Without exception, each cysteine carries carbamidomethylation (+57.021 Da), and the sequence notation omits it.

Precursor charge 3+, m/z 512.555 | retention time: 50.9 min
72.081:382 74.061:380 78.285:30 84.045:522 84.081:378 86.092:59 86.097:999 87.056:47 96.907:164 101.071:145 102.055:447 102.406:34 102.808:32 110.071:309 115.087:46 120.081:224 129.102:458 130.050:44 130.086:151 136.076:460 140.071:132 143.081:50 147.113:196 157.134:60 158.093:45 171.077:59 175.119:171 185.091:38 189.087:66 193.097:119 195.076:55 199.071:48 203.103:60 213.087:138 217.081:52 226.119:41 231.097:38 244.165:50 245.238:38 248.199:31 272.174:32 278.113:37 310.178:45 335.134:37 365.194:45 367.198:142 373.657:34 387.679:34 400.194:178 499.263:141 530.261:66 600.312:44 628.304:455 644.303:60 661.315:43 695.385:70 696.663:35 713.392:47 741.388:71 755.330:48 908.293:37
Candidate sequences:
  ETTESESQNYGYK (confident)
Modified residues: none; Molecular formula: C64H94N16O28; Explained intensity: 45%; Measured neutral mass: 1534.643 Da; Order taken from the database: E1-T2, T3-Q8
Annotation:
84.045,Imm-E-H2O
136.076,Imm-Y
129.102,y1-H2O+
102.055,a1+
74.061,y1++
84.081,Imm-K-NH3
147.113,y1+
130.086,y1-NH3+
101.071,Imm-Q
367.198,y3+
213.087,b2-H2O+
530.261,y4+
203.103,a2+
644.303,y5+
755.330,y6-NH3+
87.056,Imm-N
310.178,y2+
231.097,b2+
335.134,NYG internal

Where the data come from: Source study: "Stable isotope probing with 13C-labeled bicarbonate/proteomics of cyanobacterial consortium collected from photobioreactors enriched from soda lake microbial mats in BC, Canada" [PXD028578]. Species sampled: Phormidium sp. OSCR. Sample details: material: cell pellet; treatment: 13C-bicarbonate (2% 13C); setting: stirred photobioreactor, 16:8 h light:dark. The peptides result from digestion with trypsin. Spectra were acquired by HCD fragmentation; the instrument was Q Exactive.